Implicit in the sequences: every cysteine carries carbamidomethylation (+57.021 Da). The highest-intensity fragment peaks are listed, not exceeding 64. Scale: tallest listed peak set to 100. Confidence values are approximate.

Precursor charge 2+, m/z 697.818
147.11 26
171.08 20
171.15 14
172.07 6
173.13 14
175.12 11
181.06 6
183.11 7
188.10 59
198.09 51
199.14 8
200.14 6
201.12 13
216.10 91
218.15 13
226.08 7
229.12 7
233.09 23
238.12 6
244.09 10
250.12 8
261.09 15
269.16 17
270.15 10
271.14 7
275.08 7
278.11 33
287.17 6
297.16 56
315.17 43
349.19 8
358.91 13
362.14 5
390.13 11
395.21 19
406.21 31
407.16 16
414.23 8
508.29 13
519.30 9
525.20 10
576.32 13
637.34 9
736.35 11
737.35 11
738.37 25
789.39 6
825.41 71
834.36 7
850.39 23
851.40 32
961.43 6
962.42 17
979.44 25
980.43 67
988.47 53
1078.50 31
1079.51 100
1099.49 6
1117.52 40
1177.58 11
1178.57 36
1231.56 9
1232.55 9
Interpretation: YNEYSTEIGYR
ID confidence: 99%
Mods: none
Elemental formula: C62H87N15O22
Theoretical neutral mass: 1393.6150 Da
Cleavages seen: 9 of 10
Assignments: y1 = 175.12 | a2 = 250.12 | b2-NH3 = 261.09 | b2 = 278.11 | b3-NH3 = 390.13 | y3 = 395.21 | b3 = 407.16 | y4 = 508.29 | y5 = 637.34 | y6 = 738.37 | y7 = 825.41 | y8 = 988.47 | y9-H2O = 1099.49 | y9 = 1117.52 | y10 = 1231.56
Probably mixed in: NTVVENCGLGMAK (2+), giving y1 = 147.11 | b2 = 216.10 | y2 = 218.15 | b3 = 315.17 | y3 = 349.19 | y4 = 406.21 | b4 = 414.23 | y5 = 519.30 | y6 = 576.32 | y7 = 736.35 | y8 = 850.39 | y10 = 1078.50 | y11 = 1177.58

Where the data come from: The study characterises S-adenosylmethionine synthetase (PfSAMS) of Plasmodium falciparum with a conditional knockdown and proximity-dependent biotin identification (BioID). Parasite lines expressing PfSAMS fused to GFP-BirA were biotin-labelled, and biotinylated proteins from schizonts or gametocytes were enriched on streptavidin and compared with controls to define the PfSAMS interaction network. Recorded for this sample: organism: Plasmodium falciparum; strain: NF54; extract: streptavidin pull-down of biotinylated proteins; method: nanoLC-MS/MS Orbitrap Exploris 480 DDA positive mode. The digest was prepared with trypsin. Fragmented by HCD.